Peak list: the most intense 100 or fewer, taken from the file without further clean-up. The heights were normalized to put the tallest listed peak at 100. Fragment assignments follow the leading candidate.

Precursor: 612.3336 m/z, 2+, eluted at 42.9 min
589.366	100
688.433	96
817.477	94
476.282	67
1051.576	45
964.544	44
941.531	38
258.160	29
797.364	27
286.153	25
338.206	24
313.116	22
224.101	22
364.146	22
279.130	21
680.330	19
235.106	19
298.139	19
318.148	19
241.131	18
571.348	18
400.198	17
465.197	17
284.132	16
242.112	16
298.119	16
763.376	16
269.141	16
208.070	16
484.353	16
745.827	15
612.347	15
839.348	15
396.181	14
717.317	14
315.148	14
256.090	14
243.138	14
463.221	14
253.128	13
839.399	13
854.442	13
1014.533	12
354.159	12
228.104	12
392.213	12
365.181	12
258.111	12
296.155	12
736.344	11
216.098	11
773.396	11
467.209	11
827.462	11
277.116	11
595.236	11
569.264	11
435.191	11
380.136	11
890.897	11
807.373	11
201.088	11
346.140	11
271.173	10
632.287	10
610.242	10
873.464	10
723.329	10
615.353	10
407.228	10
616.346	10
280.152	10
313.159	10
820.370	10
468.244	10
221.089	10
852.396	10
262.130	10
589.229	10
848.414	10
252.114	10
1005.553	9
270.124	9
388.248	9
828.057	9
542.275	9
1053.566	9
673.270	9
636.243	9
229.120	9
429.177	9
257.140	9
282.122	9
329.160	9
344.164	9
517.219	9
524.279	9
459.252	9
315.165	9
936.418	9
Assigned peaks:
b3-H2O: 242.112
y2-NH3: 271.173
y4-NH3: 459.252
int. SFEV: 463.221
int. TSFE: 465.197
y4: 476.282
y5: 589.366
y6: 688.433
y7: 817.477
y8: 964.544
y9: 1051.576
Suggested sequence: ATSFEVISTLR
How sure: 99%
Modified residues: none | Molecular formula: C54H90N14O18 | Calculated mass: 1222.6558 Da | Precursor error: -2.5 ppm | Backbone bonds with an ion: 6 of 10 | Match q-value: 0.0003 | Stretches of unproven order: A1-T2, S8-R11

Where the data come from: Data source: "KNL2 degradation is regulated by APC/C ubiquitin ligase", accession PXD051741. Taxonomy: Arabidopsis thaliana. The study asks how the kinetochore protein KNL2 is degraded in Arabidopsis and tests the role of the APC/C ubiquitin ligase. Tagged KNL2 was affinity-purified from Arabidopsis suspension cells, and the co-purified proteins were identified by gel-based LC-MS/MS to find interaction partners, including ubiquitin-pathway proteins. The sample: extract: IgG bead affinity purification, in-gel tryptic digest. enzyme=trypsin. The mass spectrometer was maXis.